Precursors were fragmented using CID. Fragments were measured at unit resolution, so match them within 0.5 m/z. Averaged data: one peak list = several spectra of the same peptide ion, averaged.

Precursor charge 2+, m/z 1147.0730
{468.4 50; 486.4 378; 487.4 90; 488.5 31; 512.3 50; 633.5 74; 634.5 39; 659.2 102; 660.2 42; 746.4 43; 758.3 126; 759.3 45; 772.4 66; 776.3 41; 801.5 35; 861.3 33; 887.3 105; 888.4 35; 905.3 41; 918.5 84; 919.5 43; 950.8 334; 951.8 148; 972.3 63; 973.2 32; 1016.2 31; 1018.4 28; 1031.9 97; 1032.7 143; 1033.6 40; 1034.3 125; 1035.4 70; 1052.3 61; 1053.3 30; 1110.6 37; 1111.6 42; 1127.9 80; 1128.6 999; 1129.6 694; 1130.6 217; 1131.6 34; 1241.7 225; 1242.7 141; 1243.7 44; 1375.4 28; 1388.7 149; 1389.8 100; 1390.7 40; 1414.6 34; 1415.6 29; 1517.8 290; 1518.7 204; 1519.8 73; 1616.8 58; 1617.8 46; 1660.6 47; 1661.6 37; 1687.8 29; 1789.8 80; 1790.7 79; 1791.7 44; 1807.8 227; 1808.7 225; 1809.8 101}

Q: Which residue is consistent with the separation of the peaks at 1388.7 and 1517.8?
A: Observed 129.1, residue mass 129.0, matched to glutamate (E).

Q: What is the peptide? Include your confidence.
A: ETYPDAVEFLPLGDLFPGANK (99%)

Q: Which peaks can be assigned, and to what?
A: 486.4 [y5]; 746.4 [y7]; 918.5 [y9]; 1128.6 [y11]; 1241.7 [y12]; 1388.7 [y13]; 1517.8 [y14]; 1616.8 [y15]; 1687.8 [y16]; 950.8 [y18 2+]; 1031.9 [y19 2+]; 776.3 [b7]; 905.3 [b8]; 1807.8 [b16]; 1110.6 [y11-H2O]; 1111.6 [y11-NH3]; 659.2 [b6-H2O]; 758.3 [b7-H2O]; 887.3 [b8-H2O]; 1414.6 [b13-H2O]; 1789.8 [b16-H2O]; 487.4 [y5 iso1]; 660.2 [b6-H2O iso1]; 759.3 [b7-H2O iso1]; 919.5 [y9 iso1]; 1129.6 [y11 iso1]; 1242.7 [y12 iso1]; 1389.8 [y13 iso1]; 1415.6 [b13-H2O iso1]; 1518.7 [y14 iso1]; 1617.8 [y15 iso1]; 1790.7 [b16-H2O iso1]; 1808.7 [b16 iso1]

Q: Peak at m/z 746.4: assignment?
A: What appears at m/z 746.4 is y7, namely the last 7 residues (LFPGANK), charge 1+.

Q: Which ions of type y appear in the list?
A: y5, y7, y9, y11, y12, y13, y14, y15, y16, y18 and y19.

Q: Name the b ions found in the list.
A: b7, b8 and b16.

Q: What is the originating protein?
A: Ribosomal RNA small subunit methyltransferase F (rsmF, P76273), residues 263 to 283.